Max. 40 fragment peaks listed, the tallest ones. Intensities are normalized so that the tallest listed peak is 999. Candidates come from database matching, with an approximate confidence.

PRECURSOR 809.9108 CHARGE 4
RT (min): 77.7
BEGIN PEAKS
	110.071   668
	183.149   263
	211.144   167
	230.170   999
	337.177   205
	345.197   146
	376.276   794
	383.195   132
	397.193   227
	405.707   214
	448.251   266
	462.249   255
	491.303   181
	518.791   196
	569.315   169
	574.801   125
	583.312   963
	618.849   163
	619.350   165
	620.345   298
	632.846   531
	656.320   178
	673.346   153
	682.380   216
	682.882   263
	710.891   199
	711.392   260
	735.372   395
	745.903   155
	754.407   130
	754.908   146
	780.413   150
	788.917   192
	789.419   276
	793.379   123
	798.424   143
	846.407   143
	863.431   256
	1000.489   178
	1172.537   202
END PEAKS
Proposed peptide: [TMT6plex]-DGRDHIIEVVGSSM[Oxidation]PLIGDHQDEDK[TMT6plex]
Reliability: 0.99
Modifications: a TMT 6/10/11-plex tag on the N-terminus, oxidation on M14 and a TMT 6/10/11-plex tag on K25 | Formula: C131[13C]8H224N36[15N]2O48S | Monoisotopic mass: 3235.6185 Da | Error: -1.4 ppm | Backbone bonds with an ion: 17 of 24 | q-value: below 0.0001 | Protein match: Synapsin-1 (Syn1, O88935) | Protein positions: 379-403 | Order taken from the database: G2-D4, S13-I17, G18-D19
Fragment matches: immonium H 110.071, internal PL-CO 183.149, internal PL 211.144, tag ion 230.170, b4^2 337.177, b1 345.197, y1 376.276, b5-NH3^2 397.193, b5^2 405.707, b6^2 462.249, y2 491.303, b7^2 518.791, b8-NH3^2 574.801, b8^2 583.312, y3 620.345, b9^2 632.846, b4-NH3 656.320, b4 673.346, b10^2 682.380, b10^2 isotope 682.882, b11^2 710.891, b11^2 isotope 711.392, y4 735.372, b12^2 754.407, b12^2 isotope 754.908, b13-H2O^2 788.917, b13-H2O^2 isotope 789.419, b5-NH3 793.379, y5-NH3 846.407, y5 863.431, y6 1000.489, y8 1172.537

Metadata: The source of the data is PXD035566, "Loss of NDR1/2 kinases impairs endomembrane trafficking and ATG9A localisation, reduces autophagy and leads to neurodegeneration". Sample source (organism): Mus musculus. The study asks how loss of the kinases NDR1 and NDR2 in neurons affects brain proteostasis, endocytosis and autophagy. Hippocampi from five neuron-specific Ndr1/2 double knockout mice and five control littermates at postnatal day 20 were TMT 10-plex labelled and analysed for total proteome and phosphoproteome. Only two runs are deposited: one high-pH fraction of the total proteome acquired with two fragmentation methods. Conditions of this sample: strain: C57BL/6J background; material: hippocampus; time: postnatal day 20; extract: total proteome (phospho-enrichment flow-through), high-pH reversed-phase fraction; tmt mix: 5 control and 5 Ndr1/2 double knockout hippocampi; fraction: high-pH fraction 4. Proteins were digested with trypsin. Acquisition: HCD on Orbitrap Eclipse.